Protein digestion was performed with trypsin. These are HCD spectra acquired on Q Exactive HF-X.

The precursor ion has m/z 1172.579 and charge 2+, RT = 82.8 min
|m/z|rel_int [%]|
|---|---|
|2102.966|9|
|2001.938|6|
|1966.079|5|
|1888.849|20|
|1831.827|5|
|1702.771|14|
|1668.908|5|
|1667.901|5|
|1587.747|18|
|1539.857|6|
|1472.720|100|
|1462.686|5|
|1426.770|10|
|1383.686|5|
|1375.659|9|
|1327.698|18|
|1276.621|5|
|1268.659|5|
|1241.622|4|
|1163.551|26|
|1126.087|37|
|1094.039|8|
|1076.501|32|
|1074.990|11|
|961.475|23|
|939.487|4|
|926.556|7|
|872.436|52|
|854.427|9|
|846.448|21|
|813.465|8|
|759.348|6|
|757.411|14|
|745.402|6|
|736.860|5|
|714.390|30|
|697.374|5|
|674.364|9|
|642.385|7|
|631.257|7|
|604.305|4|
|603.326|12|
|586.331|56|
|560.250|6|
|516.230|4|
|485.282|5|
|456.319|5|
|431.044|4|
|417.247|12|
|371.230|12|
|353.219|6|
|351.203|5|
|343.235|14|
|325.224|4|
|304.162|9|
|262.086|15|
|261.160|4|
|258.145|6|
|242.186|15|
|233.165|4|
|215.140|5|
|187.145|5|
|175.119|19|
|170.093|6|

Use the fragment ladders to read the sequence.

The precursor's neutral mass is 2343.143 Da, given m/z 1172.579 and charge 2+.

y ladder, starting at 19.018 for water plus a proton, read from the C-terminus:
y1 175.119: +156.101 = R
y2 304.162: +129.043 = E
y3 417.247: +113.085 = L/I
y4 603.326: +186.079 = W
y5 674.364: +71.038 = A
y6 745.402: +71.038 = A
y7 846.448: +101.046 = T
y8 961.475: +115.027 = D
y9 1076.501: +115.026 = D
y11 1375.659: +299.158 = perhaps L/I + W (order unknown)
y12 1472.720: +97.061 = P
y13 1587.747: +115.027 = D
y14 1702.771: +115.024 = D
y15 1831.827: +129.056 = E
y16 1888.849: +57.022 = G
y17 2001.938: +113.089 = L/I
y18 2102.966: +101.028 = T
From the end of the y ladder to the whole peptide (MH+): 241.18 = perhaps K + L/I (order unknown)

b series | from N-terminus | start H+ (1.007):
b2 242.186: +241.179 = perhaps K + L/I (order unknown)
b3 343.235: +101.049 = T
b4 456.319: +113.084 = L/I
b? 642.385: +186.066 = perhaps W, or A + D, or E + G (order unknown)
b? 757.411: +115.026 = D
b? 872.436: +115.025 = D
b? 1268.659: +396.223 = an open gap
b? 1383.686: +115.027 = D

Sequence with mass gaps: <241.179>TLGEDDP<299.158>DDTAAWLER. I and L are not distinguished.

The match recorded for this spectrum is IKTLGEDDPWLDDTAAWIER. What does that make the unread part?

241.179 = IK (calculated 241.179)
299.158 = WL (calculated 299.163)
Calculated mass 2343.138 Da; observed 2343.143 Da.

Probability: 0.99
Peak identities: 1472.72: y12+, 872.44: b8+, 1076.50: y9+, 961.48: y8+, 846.45: y7+, 1888.85: y16+, 175.12: y1+, 1587.75: y13+, 242.19: b2+, 757.41: b7+, 1702.77: y14+, 343.24: b3+, 417.25: y3+, 603.33: y4+, 674.36: y5+, 2102.97: y18+, 304.16: y2+, 1375.66: y11+, 854.43: b8-H2O+, 642.39: b6+, 745.40: y6+, 2001.94: y17+, 456.32: b4+, 1831.83: y15+, 187.15: internal TL-CO, 215.14: internal TL, 1383.69: b12+, 1268.66: b11+, 736.86: y12++, 325.22: b3-H2O+